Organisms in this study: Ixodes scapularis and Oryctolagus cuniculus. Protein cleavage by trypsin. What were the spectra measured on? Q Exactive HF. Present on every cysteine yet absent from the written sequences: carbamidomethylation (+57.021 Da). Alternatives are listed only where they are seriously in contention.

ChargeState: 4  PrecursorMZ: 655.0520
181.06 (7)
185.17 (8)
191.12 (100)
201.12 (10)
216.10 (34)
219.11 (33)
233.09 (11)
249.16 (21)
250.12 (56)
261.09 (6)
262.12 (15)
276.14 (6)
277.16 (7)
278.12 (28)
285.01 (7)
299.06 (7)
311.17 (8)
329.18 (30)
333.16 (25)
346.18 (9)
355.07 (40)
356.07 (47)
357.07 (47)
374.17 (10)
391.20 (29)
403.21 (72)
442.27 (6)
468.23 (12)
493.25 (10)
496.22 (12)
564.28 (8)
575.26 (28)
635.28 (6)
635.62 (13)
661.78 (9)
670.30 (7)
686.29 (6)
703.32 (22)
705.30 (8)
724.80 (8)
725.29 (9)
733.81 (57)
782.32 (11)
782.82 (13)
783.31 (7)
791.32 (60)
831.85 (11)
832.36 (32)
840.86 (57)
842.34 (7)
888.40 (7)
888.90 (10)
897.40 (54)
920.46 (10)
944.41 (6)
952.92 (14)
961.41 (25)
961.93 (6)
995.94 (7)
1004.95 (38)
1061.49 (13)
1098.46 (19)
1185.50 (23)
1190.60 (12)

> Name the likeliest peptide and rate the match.
  AFNYLSQLVDGSHSHEEQGDGNGR - 99%

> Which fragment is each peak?
a(2) (191.12), int. LS (201.12), int. SQ (216.10), b(2) (219.11), int. YL-CO (249.16), int. NY-CO (250.12), int. FN (262.12), int. YL (277.16), int. NY (278.12), int. LSQ-H2O (311.17), int. LSQ (329.18), b(3) (333.16), int. NYL (391.20), y(4) (403.21), int. LSQL (442.27), a(4) (468.23), b(4) (496.22), y(6) (575.26), y(12)²⁺ (661.78), y(19)³⁺ (670.30), y(7)-NH3 (686.29), y(7) (703.32), y(13)²⁺ (705.30), y(14)-H2O²⁺ (724.80), y(14)-NH3²⁺ (725.29), y(14)²⁺ (733.81), y(15)-H2O²⁺ (782.32), y(15)-NH3²⁺ (782.82), y(15)²⁺ (791.32), y(16)-H2O²⁺ (831.85), y(8) (832.36), y(16)²⁺ (840.86), y(17)-H2O²⁺ (888.40), y(17)-H2O²⁺ iso1 (888.90), y(17)²⁺ (897.40), b(8)-NH3 (920.46), y(18)-NH3²⁺ (952.92), y(9) (961.41), y(19)-H2O²⁺ (995.94), y(19)²⁺ (1004.95), y(20)²⁺ (1061.49), y(10) (1098.46), y(11) (1185.50), b(11)-H2O (1190.60)

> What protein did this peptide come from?
Cuticular protein, putative (IscW_ISCW024407, B7PPI1, Ixodes scapularis), residues 17 to 40.